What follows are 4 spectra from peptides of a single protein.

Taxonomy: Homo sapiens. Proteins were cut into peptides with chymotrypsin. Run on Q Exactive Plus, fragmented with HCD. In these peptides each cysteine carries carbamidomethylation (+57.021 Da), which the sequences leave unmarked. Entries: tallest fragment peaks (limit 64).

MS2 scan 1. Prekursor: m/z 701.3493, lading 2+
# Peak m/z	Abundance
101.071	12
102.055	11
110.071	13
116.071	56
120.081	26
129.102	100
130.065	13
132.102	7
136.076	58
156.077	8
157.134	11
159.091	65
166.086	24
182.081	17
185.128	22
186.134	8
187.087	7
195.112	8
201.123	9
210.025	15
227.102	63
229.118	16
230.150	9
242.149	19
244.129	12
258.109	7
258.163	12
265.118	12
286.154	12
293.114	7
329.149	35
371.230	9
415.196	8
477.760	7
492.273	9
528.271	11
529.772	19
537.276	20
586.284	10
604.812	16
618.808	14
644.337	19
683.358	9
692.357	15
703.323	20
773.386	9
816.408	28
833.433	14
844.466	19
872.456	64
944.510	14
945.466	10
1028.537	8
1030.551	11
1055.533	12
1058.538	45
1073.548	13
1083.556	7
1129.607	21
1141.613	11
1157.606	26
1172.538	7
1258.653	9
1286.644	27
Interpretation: KTTEQDLKEYF - 99%
Fragment assignments: imm. Q = 101.071; imm. E = 102.055; imm. F = 120.081; imm. Y = 136.076; y1 = 166.086; b2 = 230.150; y2 = 329.149; int LKE = 371.230; b9-H2O^2+ = 528.271; b9^2+ = 537.276; y4 = 586.284; b10^2+ = 618.808; b6 = 703.323; b7 = 816.408; b8 = 944.510; b9-H2O = 1055.533; b9 = 1073.548; y9 = 1172.538

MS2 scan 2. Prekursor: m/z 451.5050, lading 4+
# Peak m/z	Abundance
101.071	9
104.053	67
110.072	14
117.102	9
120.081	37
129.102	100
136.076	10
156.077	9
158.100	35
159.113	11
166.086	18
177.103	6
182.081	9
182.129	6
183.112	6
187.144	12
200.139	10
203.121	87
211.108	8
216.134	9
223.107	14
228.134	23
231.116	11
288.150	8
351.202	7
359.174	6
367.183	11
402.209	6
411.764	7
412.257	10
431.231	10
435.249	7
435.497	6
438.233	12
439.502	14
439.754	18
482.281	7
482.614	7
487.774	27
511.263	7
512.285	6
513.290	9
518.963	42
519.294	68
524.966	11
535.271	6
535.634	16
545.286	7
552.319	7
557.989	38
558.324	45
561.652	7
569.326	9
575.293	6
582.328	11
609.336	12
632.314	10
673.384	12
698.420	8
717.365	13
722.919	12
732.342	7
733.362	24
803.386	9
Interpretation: MVQVKKDLKTGHSKGF - 99%
Fragment assignments: imm. Q = 101.071; imm. M = 104.053; imm. H = 110.072; imm. F = 120.081; y1 = 166.086; int VQ-CO = 200.139; a2 = 203.121; y4-NH3^2+ = 211.108; int SK = 216.134; y2 = 223.107; int VQ = 228.134; b2 = 231.116; y5^2+ = 288.150; y3 = 351.202; b3 = 359.174; y7^2+ = 367.183; y8^2+ = 431.231; y4 = 438.233; y13^3+ = 482.281; y13^3+ iso1 = 482.614; y9^2+ = 487.774; y14^3+ = 524.966; y10^2+ = 545.286; y15^3+ = 557.989; y15^3+ iso1 = 558.324; y5 = 575.293; y11^2+ = 609.336; y6 = 632.314; y12^2+ = 673.384; y13^2+ = 722.919; y7 = 733.362

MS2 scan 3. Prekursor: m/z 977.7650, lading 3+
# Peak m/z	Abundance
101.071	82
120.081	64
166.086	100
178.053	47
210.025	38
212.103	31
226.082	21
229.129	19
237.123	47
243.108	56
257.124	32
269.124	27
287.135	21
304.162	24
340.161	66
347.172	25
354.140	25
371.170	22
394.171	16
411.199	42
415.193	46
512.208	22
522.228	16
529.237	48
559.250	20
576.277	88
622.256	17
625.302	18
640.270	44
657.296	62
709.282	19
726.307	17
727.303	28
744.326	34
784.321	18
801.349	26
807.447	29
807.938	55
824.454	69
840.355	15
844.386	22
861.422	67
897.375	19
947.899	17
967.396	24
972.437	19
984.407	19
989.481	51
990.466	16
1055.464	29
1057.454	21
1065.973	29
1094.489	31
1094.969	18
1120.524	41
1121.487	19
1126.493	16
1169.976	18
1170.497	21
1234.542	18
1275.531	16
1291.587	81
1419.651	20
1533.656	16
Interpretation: ASQQNQSGPSGNNQNQGNMQREPNQAF - 99%
Fragment assignments: imm. Q = 101.071; imm. F = 120.081; y1 = 166.086; int PN = 212.103; int QQ-CO = 229.129; y2 = 237.123; int QN = 243.108; int QQ = 257.124; b3-H2O = 269.124; b3 = 287.135; int PNQ = 340.161; y3-H2O = 347.172; int QQN = 371.170; int PNQA = 411.199; b4 = 415.193; b5-NH3 = 512.208; b5 = 529.237; y5-NH3 = 559.250; y5 = 576.277; b6-NH3 = 640.270; b6 = 657.296; b7-NH3 = 727.303; b7 = 744.326; b8-NH3 = 784.321; b8 = 801.349; y7-NH3 = 844.386; y7 = 861.422; y8 = 989.481; y19-NH3^2+ = 1057.454; y19^2+ = 1065.973; y20^2+ = 1094.489; y9 = 1120.524; b24-NH3^2+ = 1275.531; y11 = 1291.587; y12 = 1419.651

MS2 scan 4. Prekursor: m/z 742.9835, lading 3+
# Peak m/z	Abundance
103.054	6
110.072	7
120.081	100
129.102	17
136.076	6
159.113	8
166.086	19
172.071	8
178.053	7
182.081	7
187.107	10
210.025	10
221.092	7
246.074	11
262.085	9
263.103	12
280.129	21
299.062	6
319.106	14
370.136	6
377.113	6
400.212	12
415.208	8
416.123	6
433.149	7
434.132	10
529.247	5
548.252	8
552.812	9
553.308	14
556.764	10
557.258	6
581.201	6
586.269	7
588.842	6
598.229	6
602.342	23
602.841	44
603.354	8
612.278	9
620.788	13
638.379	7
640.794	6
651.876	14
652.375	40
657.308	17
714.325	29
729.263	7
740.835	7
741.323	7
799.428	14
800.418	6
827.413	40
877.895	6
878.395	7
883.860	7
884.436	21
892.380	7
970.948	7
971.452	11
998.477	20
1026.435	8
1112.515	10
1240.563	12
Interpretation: GNSRGGGAGLGNNQGSNMGGGM(ox)NF - 90%; GNSRGGGAGLGNNQGSNM(ox)GGGMNF - 5%
Fragment assignments for the first candidate: imm. F = 120.081; y1 = 166.086; b2 = 172.071; int M(ox)N = 262.085; y2-NH3 = 263.103; y2 = 280.129; int GM(ox)N = 319.106; b4 = 415.208; b6 = 529.247; b13-NH3^2+ = 548.252; b13^2+ = 556.764; y6-NH3 = 581.201; b7 = 586.269; y6 = 598.229; b14-NH3^2+ = 612.278; b14^2+ = 620.788; b15-NH3^2+ = 640.794; b8 = 657.308; b9 = 714.325; y7 = 729.263; b17-H2O^2+ = 740.835; b17-NH3^2+ = 741.323; b10 = 827.413; b11 = 884.436; b21-NH3^2+ = 892.380; b12 = 998.477; b13 = 1112.515; b14 = 1240.563

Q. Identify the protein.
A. TAR DNA-binding protein 43 (TARDBP, Q13148).

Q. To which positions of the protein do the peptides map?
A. KTTEQDLKEYF (114-124), MVQVKKDLKTGHSKGF (132-147), GNSRGGGAGLGNNQGSNMGGGMNF (290-313), ASQQNQSGPSGNNQNQGNMQREPNQAF (341-367).

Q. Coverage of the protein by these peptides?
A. They account for 78 of the protein's 414 residues (19%).